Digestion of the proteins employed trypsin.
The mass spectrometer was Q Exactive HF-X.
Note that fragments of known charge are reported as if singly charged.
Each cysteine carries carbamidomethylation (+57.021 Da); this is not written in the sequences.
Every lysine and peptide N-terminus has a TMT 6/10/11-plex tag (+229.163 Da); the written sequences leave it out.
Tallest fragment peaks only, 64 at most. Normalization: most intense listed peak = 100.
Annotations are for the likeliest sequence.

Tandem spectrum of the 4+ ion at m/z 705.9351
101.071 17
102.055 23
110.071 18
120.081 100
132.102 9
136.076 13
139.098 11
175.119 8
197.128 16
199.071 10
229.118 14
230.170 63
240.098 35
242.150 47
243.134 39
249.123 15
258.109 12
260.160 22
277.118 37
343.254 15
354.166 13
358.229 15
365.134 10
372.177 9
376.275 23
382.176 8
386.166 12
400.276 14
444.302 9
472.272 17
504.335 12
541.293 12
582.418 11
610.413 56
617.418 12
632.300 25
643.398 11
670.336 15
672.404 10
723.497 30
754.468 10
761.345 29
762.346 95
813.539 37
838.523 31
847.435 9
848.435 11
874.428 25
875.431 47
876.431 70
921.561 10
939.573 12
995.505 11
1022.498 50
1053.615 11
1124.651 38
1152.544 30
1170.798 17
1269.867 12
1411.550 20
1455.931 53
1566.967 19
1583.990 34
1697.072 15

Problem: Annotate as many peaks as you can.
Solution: {"230.170": "tag ion", "610.413": "b4", "1455.931": "y9", "1124.651": "b9", "813.539": "y5", "1583.990": "y10", "838.523": "b6", "723.497": "b5", "102.055": "Imm-E", "376.275": "y1", "1566.967": "y10-NH3", "101.071": "Imm-Q", "1170.798": "y6", "1697.072": "y11", "343.254": "b1", "400.276": "b2", "504.335": "y2", "939.573": "b7", "1269.867": "y7", "617.418": "y3", "643.398": "internal GEVK", "582.418": "a4", "1053.615": "b8", "921.561": "b7-H2O"}

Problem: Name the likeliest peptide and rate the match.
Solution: IGPILDTNALQGEVKPVLQK
Assignment confidence: firm, 99%

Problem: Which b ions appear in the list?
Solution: b1, b2, b4, b5, b6, b7, b8 and b9.